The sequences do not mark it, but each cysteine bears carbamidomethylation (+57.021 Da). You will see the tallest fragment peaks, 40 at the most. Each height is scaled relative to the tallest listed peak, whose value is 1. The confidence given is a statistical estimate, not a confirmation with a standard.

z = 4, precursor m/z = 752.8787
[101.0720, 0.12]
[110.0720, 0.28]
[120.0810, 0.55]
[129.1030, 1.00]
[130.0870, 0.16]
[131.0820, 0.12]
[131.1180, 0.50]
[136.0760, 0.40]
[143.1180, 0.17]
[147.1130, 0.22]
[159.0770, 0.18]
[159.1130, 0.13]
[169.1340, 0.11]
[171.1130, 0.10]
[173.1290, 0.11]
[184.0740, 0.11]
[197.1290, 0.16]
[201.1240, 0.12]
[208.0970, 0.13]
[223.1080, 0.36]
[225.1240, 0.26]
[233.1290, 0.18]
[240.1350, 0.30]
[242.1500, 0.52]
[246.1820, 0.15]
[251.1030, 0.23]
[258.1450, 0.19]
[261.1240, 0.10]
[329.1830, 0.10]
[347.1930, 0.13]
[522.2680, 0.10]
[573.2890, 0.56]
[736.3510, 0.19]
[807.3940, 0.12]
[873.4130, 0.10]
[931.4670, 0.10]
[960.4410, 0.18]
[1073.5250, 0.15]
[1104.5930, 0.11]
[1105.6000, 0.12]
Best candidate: LQSYADLKEPYSAVEQILSHYPEAEK
Estimated confidence: strong
Mods: none
Mass error: +1.4 ppm
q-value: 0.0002
Source protein: Fatty acid synthase subunit beta (cel-2, V5IMJ4)
Position in protein: 981-1006
Species: Neurospora crassa
Order not fixed by the main ion series: L1-Q2, Y4-I17, P22-E23, A24-E25
Labelled peaks: {"immonium Q": 101.0720, "immonium H": 110.0720, "y1-H2O": 129.1030, "y1-NH3": 130.0870, "immonium Y": 136.0760, "y1": 147.1130, "b2-NH3": 225.1240, "b2": 242.1500, "y2-H2O": 258.1450, "b3": 329.1830, "y3": 347.1930, "y5": 573.2890, "y6": 736.3510, "y7": 873.4130, "y8": 960.4410, "y9": 1073.5250}

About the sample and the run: Sample source (organism): Neurospora crassa. Recorded for this sample: strain: FGSC 2489; genotype: wild type; medium: Vogel's salts, pre-grown on 2% sucrose; treatment: D-galacturonic acid + L-rhamnose; dose: 1 mM each; time: 2 minute. The peptides come from proteins digested with trypsin. The experiment used Q Exactive as its mass spectrometer.